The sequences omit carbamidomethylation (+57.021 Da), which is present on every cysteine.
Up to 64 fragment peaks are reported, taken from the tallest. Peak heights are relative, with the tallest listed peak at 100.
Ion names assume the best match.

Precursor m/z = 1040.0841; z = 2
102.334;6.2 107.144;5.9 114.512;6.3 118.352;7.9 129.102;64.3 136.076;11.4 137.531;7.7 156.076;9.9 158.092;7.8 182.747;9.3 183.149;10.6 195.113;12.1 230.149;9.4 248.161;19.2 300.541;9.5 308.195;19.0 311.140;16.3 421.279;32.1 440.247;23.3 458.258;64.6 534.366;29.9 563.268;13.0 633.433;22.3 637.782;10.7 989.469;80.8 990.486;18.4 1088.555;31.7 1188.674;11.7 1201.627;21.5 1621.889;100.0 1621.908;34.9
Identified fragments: y1-H2O = 129.102; int. PP = 195.113; y2-H2O = 230.149; y2 = 248.161; int. PPI = 308.195; int. PPII = 421.279; b4-H2O = 440.247; b4 = 458.258; int. PPIII = 534.366; y5 = 563.268; int. PPIIIV = 633.433; y9 = 989.469; y10 = 1088.555; y11 = 1201.627; y15 = 1621.908
Assignment: SLKEPPIIIVPESLEADTK - 90%
Explained intensity: 66%
Backbone bonds with an ion: 6 of 18
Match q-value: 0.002
Neutral mass: 2078.154 Da
Order not fixed by the main ion series: S1-E4, P5-I8, P11-L14, E15-D17, T18-K19

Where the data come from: Proteins were proteolysed with trypsin. Data acquired on Orbitrap Fusion Lumos.